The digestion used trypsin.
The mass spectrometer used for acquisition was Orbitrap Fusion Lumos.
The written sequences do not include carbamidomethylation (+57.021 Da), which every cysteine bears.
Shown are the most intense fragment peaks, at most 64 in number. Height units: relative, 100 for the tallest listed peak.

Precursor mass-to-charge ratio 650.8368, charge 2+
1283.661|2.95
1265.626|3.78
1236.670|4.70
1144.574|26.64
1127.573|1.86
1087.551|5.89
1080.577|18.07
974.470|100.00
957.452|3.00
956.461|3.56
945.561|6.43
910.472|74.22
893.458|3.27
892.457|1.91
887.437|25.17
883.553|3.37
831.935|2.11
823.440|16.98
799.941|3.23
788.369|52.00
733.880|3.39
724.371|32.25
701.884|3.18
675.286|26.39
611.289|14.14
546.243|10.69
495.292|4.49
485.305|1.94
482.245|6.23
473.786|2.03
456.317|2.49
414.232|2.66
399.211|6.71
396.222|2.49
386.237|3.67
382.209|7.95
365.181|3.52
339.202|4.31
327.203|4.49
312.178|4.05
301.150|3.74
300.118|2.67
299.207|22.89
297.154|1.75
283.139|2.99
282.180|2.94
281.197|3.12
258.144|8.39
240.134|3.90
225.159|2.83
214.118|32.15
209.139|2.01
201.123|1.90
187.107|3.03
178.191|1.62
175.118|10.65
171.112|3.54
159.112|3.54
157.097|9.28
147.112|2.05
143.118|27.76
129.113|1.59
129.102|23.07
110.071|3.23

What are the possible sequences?
GVGISVLEM[Oxidation]SHR
Est. probability: 99%

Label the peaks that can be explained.
| m/z | ion |
|---|---|
| 974.470 | y8 |
| 910.472 | y8-64 |
| 788.369 | y6 |
| 724.371 | y6-64 |
| 214.118 | b3 |
| 143.118 | internal GI-28 |
| 1144.574 | y10 |
| 675.286 | y5 |
| 887.437 | y7 |
| 129.102 | a2 |
| 299.207 | a4 |
| 1080.577 | y10-64 |
| 823.440 | y7-64 |
| 611.289 | y5-64 |
| 546.243 | y4 |
| 175.118 | y1 |
| 157.097 | b2 |
| 258.144 | internal GIS |
| 399.211 | y3 |
| 482.245 | y4-64 |
| 1087.551 | y9 |
| 495.292 | b6-18 |
| 327.203 | b4 |
| 312.178 | y2 |
| 240.134 | internal GIS-18 |
| 386.237 | a5 |
| 956.461 | y8-18 |
| 159.112 | internal SV-28 |
| 171.112 | internal GI |
| 110.071 | imm. H |
| 187.107 | internal SV |
| 414.232 | b5 |
| 396.222 | b5-18 |
| 201.123 | internal IS |
| 129.113 | imm. R |

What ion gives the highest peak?
The signal at m/z 974.470 corresponds to y8, namely the last 8 residues (SVLEMSHR), charge 1+.

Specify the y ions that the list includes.
y1, y2, y3, y4, y5, y6, y7, y8, y9 and y10.